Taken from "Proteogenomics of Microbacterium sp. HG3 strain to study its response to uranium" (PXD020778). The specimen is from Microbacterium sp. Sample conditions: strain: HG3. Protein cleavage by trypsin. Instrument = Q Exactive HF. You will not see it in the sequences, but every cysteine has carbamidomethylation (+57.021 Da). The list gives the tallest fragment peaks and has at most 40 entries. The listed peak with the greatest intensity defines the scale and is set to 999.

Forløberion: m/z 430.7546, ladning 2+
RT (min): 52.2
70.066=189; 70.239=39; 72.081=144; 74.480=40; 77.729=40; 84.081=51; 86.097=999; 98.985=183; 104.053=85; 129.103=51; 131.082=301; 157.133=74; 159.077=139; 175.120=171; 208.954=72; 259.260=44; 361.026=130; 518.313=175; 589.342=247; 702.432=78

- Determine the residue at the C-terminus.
  That is arginine (R).

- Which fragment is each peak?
  175.120  y1
518.313  y4
702.432  y6
159.077  b2
131.082  a2
72.081  imm V
86.097  imm L/I
104.053  imm M

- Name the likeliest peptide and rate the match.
  SALAMVLR
Chance of being right: 99%

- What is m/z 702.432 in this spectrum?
  You are looking at y6 at m/z 702.432, which corresponds to the last 6 residues (LAMVLR), charge 1+.

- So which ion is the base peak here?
  Peak m/z 86.097 -> imm L/I: the immonium ion of leucine or isoleucine.

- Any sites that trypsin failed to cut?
  It has none.

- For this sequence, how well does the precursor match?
  By calculation the m/z is 430.7548, which means an error of -0.4 ppm.